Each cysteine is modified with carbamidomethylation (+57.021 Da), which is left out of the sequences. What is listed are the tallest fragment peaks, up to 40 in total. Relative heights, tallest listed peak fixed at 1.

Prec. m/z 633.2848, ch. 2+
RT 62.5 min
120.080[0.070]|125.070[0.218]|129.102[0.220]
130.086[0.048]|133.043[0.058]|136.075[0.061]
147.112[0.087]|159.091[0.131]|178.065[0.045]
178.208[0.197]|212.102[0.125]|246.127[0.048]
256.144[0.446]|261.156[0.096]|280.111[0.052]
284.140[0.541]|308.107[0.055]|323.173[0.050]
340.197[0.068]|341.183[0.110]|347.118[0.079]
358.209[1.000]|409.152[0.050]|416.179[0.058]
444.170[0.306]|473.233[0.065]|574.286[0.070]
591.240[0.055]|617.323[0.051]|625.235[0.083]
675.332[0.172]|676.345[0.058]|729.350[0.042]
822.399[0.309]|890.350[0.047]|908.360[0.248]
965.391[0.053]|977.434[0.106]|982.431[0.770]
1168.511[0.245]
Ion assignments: 147.112 = y1 +K | 261.156 = y2 +N | 358.209 = y3 +P | 473.233 = y4 +D | 574.286 = y5 +T | 675.332 = y6 +T | 822.399 = y7 +F | 982.431 = y8 +C | 1168.511 = y9 +W | 284.140 = b2 +PW | 444.170 = b3 +C | 591.240 = b4 +F | 908.360 = b7 +TTD | 129.102 = y1-H2O | 130.086 = y1-NH3 | 340.197 = y3-H2O | 341.183 = y3-NH3 | 890.350 = b7-H2O | 256.144 = a2 | 416.179 = a3 | 212.102 = int. PN | 280.111 = int. CF-CO | 308.107 = int. CF | 347.118 = int. WC | 409.152 = int. CFT | 120.080 = immonium F | 133.043 = immonium C(cam) | 159.091 = immonium W
First choice: PWCFTTDPNK
Match confidence: 99%
Calculated mass: 1264.5547 Da | Precursor mass error: +0.3 ppm | Share of listed intensity explained: 85% | Bond coverage: 9 of 9 | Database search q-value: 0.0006 | Source protein: Plasminogen (PLG, P12545) | Location: 243-252 | Stretches of unproven order: none

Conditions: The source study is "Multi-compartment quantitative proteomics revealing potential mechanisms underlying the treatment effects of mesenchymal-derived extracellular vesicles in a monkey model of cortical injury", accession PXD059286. Derived from Macaca mulatta. Recorded for this sample: material: depleted plasma; health: cortical injury of primary motor cortex; time: 14 days after injury (before second infusion). Proteins were cut into peptides with trypsin. Run on Orbitrap Fusion Lumos, fragmented with HCD.